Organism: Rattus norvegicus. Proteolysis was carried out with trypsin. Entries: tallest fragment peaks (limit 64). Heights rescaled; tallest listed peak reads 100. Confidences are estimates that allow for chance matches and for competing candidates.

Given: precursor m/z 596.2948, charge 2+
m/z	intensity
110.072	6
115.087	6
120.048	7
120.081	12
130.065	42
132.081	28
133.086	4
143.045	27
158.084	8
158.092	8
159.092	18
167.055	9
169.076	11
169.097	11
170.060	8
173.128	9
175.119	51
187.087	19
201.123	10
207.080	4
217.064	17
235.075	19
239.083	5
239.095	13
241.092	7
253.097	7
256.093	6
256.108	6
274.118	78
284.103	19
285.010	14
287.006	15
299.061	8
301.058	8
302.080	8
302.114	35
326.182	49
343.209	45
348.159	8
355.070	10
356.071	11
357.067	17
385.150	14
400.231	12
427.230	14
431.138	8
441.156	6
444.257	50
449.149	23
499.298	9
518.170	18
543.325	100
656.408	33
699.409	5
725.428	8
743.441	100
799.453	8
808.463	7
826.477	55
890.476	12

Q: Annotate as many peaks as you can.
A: 158.092 [y(1)-NH3], 159.092 [W immonium], 169.097 [PA internal], 173.128 [SI-CO internal], 175.119 [y(1)], 201.123 [SI internal], 207.080 [M(ox)S-CO internal], 217.064 [M(ox)S-H2O internal], 235.075 [M(ox)S internal], 274.118 [a(2)], 284.103 [b(2)-H2O], 302.114 [b(2)], 326.182 [y(3)-NH3], 343.209 [y(3)], 348.159 [M(ox)SI internal], 385.150 [b(3)-CH4SO], 427.230 [y(4)-NH3], 431.138 [b(3)-H2O], 444.257 [y(4)], 449.149 [b(3)], 518.170 [b(4)-H2O], 543.325 [y(5)], 656.408 [y(6)], 725.428 [y(7)-H2O], 743.441 [y(7)], 826.477 [y(8)-CH4SO], 890.476 [y(8)]

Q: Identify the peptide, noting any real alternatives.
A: DWM(ox)SIVTPAR (near certain)

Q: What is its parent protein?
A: Uromodulin (Umod, P27590), residues 379 to 388 (shared; other genes: 1).